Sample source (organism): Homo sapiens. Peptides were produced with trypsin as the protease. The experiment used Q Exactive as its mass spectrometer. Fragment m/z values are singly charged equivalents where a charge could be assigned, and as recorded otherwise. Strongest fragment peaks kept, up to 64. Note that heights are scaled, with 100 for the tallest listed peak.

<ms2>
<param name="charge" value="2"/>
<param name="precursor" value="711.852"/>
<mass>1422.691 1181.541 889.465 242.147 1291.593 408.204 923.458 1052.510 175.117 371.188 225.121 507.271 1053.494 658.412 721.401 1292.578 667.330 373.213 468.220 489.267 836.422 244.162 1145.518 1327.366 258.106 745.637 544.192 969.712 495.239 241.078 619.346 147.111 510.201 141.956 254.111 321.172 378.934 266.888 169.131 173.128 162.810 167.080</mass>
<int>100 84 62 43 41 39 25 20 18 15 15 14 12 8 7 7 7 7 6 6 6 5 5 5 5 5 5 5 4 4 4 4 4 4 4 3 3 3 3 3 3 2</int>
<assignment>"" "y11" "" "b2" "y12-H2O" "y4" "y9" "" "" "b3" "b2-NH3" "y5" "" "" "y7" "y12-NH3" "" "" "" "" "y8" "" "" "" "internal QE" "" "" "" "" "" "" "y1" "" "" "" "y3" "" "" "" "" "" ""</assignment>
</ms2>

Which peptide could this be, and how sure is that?
- IQEESDTIVSSSK - 0.99

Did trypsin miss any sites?
No missed cleavages.

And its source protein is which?
Nucleosome-remodeling factor subunit BPTF (BPTF, Q12830), residues 1364 to 1376.

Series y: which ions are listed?
y1, y3, y4, y5, y7, y8, y9 and y11.